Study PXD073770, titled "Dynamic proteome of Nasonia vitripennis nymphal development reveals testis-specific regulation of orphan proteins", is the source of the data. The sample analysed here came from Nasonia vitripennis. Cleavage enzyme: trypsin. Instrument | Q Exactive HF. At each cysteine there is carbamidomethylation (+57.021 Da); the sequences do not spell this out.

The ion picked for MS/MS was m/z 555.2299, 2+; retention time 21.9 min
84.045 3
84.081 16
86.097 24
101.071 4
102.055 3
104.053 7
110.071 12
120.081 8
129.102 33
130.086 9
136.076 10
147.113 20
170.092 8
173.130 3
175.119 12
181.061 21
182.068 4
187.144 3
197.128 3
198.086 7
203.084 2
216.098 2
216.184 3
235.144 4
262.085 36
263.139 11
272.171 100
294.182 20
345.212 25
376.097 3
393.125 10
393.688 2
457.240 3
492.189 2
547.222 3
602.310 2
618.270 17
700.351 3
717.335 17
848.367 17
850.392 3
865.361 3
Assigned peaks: 175.12 -> y1, 272.17 -> y2, 547.22 -> y4, 618.27 -> y5, 717.34 -> y6, 848.37 -> y7, 262.09 -> b2, 393.13 -> b3, 492.19 -> b4, 198.09 -> b2-CH4SO, 376.10 -> b3-NH3, 104.05 -> immonium M
Match: NM[+15.9949]MVACDPR (0.99)
PTMs: oxidation on M2; Calculated mass: 1108.4464 Da; Error: -1.0 ppm; Matched intensity: 46%; Bonds covered: 6 of 8; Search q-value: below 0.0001; Protein match: Tubulin beta chain (100116454, A0A7M7G2J8); Protein positions: 298-306; Organism: Nasonia vitripennis; Measured neutral mass: 1108.445 Da; Order taken from the database: N1-M2, C6-D7